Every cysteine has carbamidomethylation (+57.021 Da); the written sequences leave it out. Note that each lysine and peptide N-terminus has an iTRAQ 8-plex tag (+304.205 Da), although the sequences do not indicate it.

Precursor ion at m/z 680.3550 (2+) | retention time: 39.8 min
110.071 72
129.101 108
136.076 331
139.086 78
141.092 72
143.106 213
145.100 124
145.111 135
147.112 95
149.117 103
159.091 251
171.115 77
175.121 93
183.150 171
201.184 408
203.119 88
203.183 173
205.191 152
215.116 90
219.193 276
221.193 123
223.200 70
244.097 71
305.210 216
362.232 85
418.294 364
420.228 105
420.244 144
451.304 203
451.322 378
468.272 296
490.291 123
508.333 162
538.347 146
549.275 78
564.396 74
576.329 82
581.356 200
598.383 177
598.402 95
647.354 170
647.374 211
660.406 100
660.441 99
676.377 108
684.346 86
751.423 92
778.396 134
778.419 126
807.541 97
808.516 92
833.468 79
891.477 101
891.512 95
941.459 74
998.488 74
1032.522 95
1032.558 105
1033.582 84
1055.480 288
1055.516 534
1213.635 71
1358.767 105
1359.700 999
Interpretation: GGAWFASFGR [probable]
Matched intensity: 12% | Bonds covered: 5 of 9 | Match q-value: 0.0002 | From protein: NADH dehydrogenase [ubiquinone] flavoprotein 1, mitochondrial (NDUFV1, A0ABI7YUI9) | Protein positions: 258-267
What each peak is:
ion	m/z
immonium W	159.09
tag ion	305.21
b3	490.29
b4	676.38
y1	175.12
y2-17	215.12
y6	684.35
b1	362.23
y9	998.49
y8	941.46

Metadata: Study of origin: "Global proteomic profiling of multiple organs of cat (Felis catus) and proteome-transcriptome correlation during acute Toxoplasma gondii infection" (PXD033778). Species sampled: Felis catus. Sample details: time: 7 days post-infection. Proteins were digested with trypsin. Analysis was carried out on TripleTOF 5600.